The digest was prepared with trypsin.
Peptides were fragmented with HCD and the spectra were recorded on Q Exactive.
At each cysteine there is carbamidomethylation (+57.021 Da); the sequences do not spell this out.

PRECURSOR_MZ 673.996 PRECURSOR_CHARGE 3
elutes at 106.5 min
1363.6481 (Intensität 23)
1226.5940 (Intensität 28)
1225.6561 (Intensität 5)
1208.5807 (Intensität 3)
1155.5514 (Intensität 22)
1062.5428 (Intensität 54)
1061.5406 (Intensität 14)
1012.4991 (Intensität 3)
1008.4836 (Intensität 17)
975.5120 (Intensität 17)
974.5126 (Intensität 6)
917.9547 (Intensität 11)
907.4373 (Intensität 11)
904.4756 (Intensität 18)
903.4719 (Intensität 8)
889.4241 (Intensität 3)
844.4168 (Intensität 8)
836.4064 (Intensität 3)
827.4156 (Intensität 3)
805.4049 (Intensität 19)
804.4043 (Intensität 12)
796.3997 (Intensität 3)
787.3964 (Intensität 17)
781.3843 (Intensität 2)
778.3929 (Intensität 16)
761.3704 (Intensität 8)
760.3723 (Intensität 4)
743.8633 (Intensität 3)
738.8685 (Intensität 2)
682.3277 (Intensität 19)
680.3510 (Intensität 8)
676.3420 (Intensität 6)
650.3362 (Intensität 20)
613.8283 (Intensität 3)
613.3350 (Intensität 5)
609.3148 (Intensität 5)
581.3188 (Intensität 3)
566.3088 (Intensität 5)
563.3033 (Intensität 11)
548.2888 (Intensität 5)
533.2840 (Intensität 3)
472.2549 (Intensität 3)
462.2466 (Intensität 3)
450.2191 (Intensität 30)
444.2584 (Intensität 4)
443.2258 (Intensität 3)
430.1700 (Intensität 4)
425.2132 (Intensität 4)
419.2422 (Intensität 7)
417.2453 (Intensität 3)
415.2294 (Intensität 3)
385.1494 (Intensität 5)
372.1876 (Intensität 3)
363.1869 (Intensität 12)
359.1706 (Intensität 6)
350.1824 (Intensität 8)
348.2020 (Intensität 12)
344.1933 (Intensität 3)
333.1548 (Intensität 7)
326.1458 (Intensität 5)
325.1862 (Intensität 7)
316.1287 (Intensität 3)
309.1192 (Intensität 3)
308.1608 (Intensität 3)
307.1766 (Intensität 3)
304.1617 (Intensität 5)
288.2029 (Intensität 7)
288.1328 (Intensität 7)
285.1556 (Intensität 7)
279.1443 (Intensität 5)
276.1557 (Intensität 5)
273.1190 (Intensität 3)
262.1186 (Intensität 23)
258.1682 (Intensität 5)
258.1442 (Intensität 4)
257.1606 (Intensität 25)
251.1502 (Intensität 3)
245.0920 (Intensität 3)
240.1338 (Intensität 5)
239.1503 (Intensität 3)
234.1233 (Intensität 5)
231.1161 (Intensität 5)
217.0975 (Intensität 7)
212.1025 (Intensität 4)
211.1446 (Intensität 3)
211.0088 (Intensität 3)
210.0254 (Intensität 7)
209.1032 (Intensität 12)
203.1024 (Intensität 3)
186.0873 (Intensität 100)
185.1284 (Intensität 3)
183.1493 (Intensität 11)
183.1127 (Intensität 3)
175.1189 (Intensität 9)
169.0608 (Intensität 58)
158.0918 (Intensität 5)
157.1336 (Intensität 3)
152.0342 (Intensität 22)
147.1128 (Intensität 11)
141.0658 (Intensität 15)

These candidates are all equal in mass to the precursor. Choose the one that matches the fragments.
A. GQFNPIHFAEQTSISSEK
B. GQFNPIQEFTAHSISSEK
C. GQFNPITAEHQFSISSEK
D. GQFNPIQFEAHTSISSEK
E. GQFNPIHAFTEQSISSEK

Chosen: E (GQFNPIHAFTEQSISSEK). Matched b and y ions by option: 17 for A, 14 for B, 14 for C, 14 for D and 20 for E.

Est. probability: 0.99
What each peak is: y1 147.1128, a2 158.0918, b2-NH3 169.0608, PI-CO internal 183.1493, b2 186.0873, HA internal 209.1032, PI internal 211.1446, NP internal 212.1025, y4-NH3++ 217.0975, FN-CO internal 234.1233, IH internal 251.1502, y2-H2O 258.1442, FN internal 262.1186, y2 276.1557, b3-NH3 316.1287, NPI internal 325.1862, b3 333.1548, PIH internal 348.2020, FNP internal 359.1706, y3 363.1869, PIHA internal 419.2422, b4-NH3 430.1700, y4 450.2191, NPIH internal 462.2466, FNPI internal 472.2549, y5 563.3033, PIHAF internal 566.3088, y6 650.3362, y12++ 682.3277, y13++ 738.8685, y7-NH3 761.3704, y7 778.3929, y14++ 787.3964, y15++ 844.4168, y8-H2O 889.4241, y8 907.4373, y16++ 917.9547, y9 1008.4836, b9 1012.4991, y10 1155.5514, y11-H2O 1208.5807, y11 1226.5940, y12 1363.6481
Looks chimeric with: GAGVSAVQQMLER [z=2] - y1 175.1189, b4 285.1556, y2 304.1617, b5 372.1876, y3 417.2453, b6 443.2258, y4 548.2888, y5 676.3420, y6 804.4043, y7 903.4719, y8 974.5126, y9 1061.5406